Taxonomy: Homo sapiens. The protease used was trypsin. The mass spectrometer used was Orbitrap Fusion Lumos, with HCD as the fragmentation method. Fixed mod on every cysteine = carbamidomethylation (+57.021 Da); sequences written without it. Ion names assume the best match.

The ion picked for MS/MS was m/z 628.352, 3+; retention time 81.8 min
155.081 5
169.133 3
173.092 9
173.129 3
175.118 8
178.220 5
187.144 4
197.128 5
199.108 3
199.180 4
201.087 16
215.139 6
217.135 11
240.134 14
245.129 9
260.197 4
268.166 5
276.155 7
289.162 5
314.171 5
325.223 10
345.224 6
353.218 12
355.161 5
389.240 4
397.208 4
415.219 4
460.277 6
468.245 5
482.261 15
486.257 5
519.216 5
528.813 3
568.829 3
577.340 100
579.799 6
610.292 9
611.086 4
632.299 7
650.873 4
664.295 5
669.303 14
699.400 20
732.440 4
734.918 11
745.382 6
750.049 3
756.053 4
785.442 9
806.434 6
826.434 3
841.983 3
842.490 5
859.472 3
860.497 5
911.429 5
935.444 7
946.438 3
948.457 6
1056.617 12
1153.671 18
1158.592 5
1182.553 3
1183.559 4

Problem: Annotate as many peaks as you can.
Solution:
  732.44 y6
  860.50 y8
  1056.62 y10
  528.81 y10^2+
  1153.67 y11
  577.34 y11^2+
  650.87 y12^2+
  699.40 y13^2+
  734.92 y14^2+
  785.44 y15^2+
  841.98 y16^2+
  201.09 b2
  314.17 b3
  415.22 b4
  486.26 b5
  568.83 y11-NH3^2+
  397.21 b4-H2O
  468.25 b5-H2O
  173.09 a2
  169.13 PV-CO internal
  187.14 LT-CO internal
  197.13 PV internal
  215.14 LT internal
  217.14 PF-CO internal
  245.13 PF internal
  268.17 APV internal
  325.22 PVK internal
  842.49 y16^2+ isotope

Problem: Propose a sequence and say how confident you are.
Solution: AELTAPFPPVGAPVKFNK (99%)

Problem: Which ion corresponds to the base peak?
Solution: The identity of the m/z 577.340 peak is y11^2+: the last 11 residues (PPVGAPVKFNK), charge 2+.